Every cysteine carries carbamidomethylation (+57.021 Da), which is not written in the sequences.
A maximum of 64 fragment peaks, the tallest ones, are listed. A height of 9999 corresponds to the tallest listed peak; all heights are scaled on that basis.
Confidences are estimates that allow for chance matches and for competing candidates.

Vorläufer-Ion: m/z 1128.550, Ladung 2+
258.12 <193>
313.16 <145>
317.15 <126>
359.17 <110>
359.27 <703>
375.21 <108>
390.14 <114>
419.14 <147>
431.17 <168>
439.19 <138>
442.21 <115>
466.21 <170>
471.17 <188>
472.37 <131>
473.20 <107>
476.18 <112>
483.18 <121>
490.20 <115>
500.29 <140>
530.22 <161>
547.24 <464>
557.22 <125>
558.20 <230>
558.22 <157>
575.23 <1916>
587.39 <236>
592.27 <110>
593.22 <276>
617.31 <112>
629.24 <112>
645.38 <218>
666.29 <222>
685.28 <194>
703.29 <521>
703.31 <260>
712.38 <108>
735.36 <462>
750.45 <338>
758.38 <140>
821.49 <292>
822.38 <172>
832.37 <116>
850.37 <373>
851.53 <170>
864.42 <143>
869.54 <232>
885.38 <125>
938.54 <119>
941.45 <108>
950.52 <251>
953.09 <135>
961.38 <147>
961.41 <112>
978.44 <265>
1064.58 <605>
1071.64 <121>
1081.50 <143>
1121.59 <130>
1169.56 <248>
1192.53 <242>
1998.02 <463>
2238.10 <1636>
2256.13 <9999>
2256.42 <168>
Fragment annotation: 359.27: y3+, 587.39: y5+, 750.45: y6+, 821.49: y7+, 950.52: y8+, 1064.58: y9+, 1998.02: y17+, 419.14: b4+, 575.23: b6+, 703.29: b7+, 850.37: b8+, 978.44: b9+, 1192.53: b11+, 557.22: b6-H2O+, 558.20: b6-NH3+, 685.28: b7-H2O+, 961.38: b9-NH3+, 547.24: a6+, 2256.13: precursor+, 431.17: internal NCGV
Top candidate: GSNCGVQFQTINEAYDIVLK
Assignment confidence: fairly confident, 90%
Mods: only the fixed ones
Formula: C98H154N26O33S
Share of listed intensity explained: 68%
Bond coverage: 12 of 19
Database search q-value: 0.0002

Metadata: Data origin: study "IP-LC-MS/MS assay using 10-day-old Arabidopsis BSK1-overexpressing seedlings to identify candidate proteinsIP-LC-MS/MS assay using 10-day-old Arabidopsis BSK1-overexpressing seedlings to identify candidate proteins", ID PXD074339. Origin (species): Arabidopsis thaliana. The study seeks proteins that interact with the kinase BSK1 in Arabidopsis. Digestion protease: trypsin. Spectra from timsTOF Pro, fragmentation method CID.